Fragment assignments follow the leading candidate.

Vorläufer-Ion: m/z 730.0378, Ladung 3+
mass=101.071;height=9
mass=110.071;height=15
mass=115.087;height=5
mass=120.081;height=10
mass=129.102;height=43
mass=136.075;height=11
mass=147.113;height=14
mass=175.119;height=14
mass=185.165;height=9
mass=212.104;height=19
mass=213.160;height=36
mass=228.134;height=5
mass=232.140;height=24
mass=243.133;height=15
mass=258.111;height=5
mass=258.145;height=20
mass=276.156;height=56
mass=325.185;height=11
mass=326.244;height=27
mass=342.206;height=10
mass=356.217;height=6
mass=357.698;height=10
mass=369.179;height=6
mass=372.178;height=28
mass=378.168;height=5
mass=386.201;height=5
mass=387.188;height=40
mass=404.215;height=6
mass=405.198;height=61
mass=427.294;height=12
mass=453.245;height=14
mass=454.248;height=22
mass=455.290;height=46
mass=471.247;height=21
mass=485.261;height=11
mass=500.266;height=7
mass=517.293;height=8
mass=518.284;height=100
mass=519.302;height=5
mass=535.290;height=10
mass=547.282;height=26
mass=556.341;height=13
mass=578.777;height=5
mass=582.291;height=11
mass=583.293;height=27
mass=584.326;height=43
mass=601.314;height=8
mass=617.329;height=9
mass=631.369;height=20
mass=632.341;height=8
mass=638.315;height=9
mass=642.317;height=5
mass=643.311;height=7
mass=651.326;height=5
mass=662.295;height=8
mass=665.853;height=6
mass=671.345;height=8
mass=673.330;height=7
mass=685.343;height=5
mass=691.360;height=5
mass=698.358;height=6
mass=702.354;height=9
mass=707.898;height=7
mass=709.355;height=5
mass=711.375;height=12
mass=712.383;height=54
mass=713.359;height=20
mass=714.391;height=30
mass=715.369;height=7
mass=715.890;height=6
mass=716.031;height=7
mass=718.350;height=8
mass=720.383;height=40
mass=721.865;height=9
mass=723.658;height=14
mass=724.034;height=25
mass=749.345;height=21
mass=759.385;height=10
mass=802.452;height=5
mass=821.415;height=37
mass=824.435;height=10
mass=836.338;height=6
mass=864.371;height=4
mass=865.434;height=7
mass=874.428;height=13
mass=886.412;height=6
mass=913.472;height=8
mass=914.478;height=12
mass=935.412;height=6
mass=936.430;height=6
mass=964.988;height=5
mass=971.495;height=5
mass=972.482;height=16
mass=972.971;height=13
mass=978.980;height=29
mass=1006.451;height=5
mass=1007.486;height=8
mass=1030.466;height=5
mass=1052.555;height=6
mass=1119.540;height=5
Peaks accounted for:
175.119: y1
232.140: y2
547.282: y5
749.345: y7
864.371: y8
935.412: y9
1006.451: y10
1119.540: y11
638.315: y12^2
759.385: y14^2
874.428: y16^2
228.134: b3
671.345: b7
913.472: b9
535.290: b10^2
720.383: b14^2
821.415: b16^2
914.478: b18^2
978.980: b19^2
1007.486: b20^2
865.434: y16-18^2
972.482: y18-17^2
1052.555: b10-17
711.375: b14-18^2
101.071: a2
724.034: precursor-18^3
372.178: internal ELE
ID: GAVGRTELERIAADSDSVEGR
Reliability: firm, 99%
Runners-up: none close
Chemical formula: C88H150N30O35 | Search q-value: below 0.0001 | Organism: Akkermansia muciniphila | Order not fixed by the main ion series: G1-V3, G4-R5, T6-E7, L8-E9, S15-D16, S17-V18

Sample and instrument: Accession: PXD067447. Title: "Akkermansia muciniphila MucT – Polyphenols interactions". organism=Akkermansia muciniphila ATCC BAA-835. Sample details: strain: MucT (ATCC BAA-835); material: cells; medium: basal medium; treatment: vehicle control; time: 21 h. enzyme=trypsin. Data were collected with HCD fragmentation on Orbitrap Exploris 480.